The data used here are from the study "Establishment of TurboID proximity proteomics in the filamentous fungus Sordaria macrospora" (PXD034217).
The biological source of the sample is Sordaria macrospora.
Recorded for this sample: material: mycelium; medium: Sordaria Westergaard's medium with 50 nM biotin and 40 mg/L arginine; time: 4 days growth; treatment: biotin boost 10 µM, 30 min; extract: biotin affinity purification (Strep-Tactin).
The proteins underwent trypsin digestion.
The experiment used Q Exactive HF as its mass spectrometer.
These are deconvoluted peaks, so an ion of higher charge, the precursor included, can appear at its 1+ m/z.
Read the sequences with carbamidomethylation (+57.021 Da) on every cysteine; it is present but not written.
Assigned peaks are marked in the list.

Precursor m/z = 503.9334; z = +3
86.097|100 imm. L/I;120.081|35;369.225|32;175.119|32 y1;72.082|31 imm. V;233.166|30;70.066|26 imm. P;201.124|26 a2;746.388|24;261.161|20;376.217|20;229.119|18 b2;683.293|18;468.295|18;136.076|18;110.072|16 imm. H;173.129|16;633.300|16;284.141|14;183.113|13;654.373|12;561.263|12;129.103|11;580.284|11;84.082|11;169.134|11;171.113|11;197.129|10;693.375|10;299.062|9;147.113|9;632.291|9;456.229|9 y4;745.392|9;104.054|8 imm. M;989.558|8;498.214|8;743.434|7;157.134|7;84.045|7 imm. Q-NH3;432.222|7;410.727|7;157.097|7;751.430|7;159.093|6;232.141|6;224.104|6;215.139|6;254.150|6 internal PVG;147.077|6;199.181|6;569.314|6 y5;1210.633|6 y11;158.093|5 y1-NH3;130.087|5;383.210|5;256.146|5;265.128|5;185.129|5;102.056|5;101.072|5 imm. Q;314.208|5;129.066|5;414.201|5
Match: LDAPVGLQM(ox)LGSHR [strong]
Calculated mass: 1508.7769 Da; Intensity explained: 35%; Backbone bonds with an ion: 5 of 13; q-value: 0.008; Residues the ladder does not order: L1-D2, P4-M9, G11-H13